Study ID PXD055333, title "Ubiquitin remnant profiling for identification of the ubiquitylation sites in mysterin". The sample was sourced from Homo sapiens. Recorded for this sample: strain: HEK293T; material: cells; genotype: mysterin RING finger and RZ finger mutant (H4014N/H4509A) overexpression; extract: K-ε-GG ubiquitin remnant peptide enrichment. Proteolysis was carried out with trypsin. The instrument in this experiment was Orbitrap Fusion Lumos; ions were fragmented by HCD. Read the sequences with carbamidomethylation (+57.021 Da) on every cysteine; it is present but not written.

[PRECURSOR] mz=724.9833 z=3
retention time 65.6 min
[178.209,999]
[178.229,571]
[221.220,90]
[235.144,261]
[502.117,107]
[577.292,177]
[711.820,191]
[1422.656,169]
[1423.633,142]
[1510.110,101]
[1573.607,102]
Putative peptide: YVNMQDPEMDMK(+114.04)SVTDR (confidence 0.60); or other (confidence 0.40)
Measured neutral mass: 2171.928 Da
Assignments:
- 577.29: y5
- 1422.66: y11
- 711.82: y11^2
- 235.14: a2